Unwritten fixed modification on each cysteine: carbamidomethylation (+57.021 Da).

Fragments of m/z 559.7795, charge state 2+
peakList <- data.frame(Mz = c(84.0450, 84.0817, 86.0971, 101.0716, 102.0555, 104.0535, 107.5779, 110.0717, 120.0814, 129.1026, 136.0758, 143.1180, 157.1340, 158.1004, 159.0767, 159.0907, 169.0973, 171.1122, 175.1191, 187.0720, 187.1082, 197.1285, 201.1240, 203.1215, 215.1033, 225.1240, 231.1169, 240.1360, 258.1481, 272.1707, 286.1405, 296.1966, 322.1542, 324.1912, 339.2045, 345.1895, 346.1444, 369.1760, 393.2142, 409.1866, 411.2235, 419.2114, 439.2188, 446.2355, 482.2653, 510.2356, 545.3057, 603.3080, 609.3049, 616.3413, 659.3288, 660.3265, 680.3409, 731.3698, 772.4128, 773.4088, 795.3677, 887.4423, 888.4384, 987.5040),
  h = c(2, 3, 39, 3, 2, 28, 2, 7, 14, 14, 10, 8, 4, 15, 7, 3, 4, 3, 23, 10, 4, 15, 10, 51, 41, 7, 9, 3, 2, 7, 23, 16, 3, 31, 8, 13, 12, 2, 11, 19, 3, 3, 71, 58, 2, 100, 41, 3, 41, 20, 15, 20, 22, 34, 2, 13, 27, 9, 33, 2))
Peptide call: (pyro)-QLVDAVTSM(ox)R (almost certain, 99%)
PTMs: cyclisation to pyroglutamate on the N-terminus and oxidation on M9; Error: +0.6 ppm; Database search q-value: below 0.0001; Order taken from the database: Q1-L2
Explained peaks: y1 at 175.1191 | y2 at 322.1542 | y3 at 409.1866 | y4 at 510.2356 | y5 at 609.3049 | y6 at 680.3409 | y7 at 795.3677 | b2 at 225.1240 | b3 at 324.1912 | b4 at 439.2188 | y3-CH4SO at 345.1895 | y4-CH4SO at 446.2355 | y5-CH4SO at 545.3057 | y6-CH4SO at 616.3413 | y7-CH4SO at 731.3698 | a1 at 84.0450 | a2 at 197.1285 | a3 at 296.1966 | a4 at 411.2235 | AV-CO internal at 143.1180 | DA-CO internal at 159.0767 | AV internal at 171.1122 | DA internal at 187.0720 | VD-CO internal at 187.1082 | VT internal at 201.1240 | VD internal at 215.1033 | VDA internal at 286.1405 | L/I immonium at 86.0971 | Q immonium at 101.0716 | M immonium at 104.0535
Likely interfering peptide: MVDIGGPWSR, 2+, precursor 559.28. Ions: b2 at 231.1169 | b3 at 346.1444 | y6 at 659.3288 | y7 at 772.4128 | y8 at 887.4423

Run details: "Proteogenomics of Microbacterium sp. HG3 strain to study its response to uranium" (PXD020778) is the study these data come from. Species: Microbacterium sp. Conditions of this sample: strain: HG3. The protease here was trypsin. Mass spectrometer used: Q Exactive HF.